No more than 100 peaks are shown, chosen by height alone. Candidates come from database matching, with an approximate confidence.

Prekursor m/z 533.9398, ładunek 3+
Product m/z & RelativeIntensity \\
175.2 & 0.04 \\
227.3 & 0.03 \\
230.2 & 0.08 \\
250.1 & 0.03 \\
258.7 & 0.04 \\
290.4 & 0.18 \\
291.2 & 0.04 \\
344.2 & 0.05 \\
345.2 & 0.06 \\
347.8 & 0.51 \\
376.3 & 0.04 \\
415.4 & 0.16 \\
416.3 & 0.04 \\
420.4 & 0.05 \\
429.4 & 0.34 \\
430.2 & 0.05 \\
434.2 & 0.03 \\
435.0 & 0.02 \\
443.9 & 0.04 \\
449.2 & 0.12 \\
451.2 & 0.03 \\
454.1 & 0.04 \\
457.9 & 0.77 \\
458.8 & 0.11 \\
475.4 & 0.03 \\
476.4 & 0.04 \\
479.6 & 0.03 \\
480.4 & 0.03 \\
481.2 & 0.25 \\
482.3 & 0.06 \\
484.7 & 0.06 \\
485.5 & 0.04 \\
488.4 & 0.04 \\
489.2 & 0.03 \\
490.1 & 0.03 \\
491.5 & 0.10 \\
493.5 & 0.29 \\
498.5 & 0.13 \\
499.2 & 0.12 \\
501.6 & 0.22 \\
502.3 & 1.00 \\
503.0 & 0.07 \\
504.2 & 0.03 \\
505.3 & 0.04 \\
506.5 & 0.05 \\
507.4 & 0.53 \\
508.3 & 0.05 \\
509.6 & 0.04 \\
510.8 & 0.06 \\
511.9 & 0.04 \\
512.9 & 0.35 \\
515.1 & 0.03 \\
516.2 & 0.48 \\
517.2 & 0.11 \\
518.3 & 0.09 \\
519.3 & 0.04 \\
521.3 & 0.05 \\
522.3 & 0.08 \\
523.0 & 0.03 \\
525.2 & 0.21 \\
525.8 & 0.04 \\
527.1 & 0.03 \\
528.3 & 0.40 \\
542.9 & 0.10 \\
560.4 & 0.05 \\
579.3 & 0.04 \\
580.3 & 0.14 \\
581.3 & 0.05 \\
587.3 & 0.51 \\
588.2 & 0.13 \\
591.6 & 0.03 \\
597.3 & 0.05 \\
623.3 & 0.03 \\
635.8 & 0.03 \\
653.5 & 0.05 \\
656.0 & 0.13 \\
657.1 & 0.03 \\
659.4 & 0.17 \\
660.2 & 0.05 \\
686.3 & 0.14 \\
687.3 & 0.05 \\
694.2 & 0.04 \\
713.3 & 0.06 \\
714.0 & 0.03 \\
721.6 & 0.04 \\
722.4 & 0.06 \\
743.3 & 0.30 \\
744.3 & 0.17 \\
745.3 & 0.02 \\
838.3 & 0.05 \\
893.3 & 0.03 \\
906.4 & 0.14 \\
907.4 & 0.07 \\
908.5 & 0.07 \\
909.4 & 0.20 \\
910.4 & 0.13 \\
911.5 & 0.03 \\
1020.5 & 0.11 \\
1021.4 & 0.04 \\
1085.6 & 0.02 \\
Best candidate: (tmt)-NHVNYGVAPEDR - 99%
Modifications: a TMT 6/10/11-plex tag on the N-terminus
Chemical formula: C66[13C]4H107N20[15N]O22
Error: -1.8 ppm
Share of listed intensity explained: 53%
Bond coverage: 10 of 11
Stretches of unproven order: P9-E10
Identified fragments: 516.2 [y4]; 587.3 [y5]; 686.3 [y6]; 743.3 [y7]; 906.4 [y8]; 1020.5 [y9]; 510.8 [y9++]; 344.2 [b1]; 481.2 [b2]; 580.3 [b3]; 347.8 [b4++]; 429.4 [b5++]; 457.9 [b6++]; 507.4 [b7++]; 542.9 [b8++]; 656.0 [b10++]; 713.3 [b11++]; 499.2 [y4-NH3]; 501.6 [y9-H2O++]; 449.2 [b6-NH3++ or b6-H2O++]; 528.3 [prec-H2O+++]; 482.3 [b2 isotope]; 517.2 [y4 isotope]; 581.3 [b3 isotope]; 588.2 [y5 isotope]; 687.3 [y6 isotope]; 744.3 [y7 isotope]; 907.4 [y8 isotope]; 1021.4 [y9 isotope]

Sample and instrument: The sample is from Rattus norvegicus. Sample details: strain: Han Wistar (RjHan:WI); time: 12 weeks on diet; diet: CDAA and CSAA animals mixed in one TMT plex. Enzyme: trypsin. Acquisition details: instrument Orbitrap Fusion Lumos, fragmentation CID. Fragment masses are of low resolution, good to about 0.5 m/z.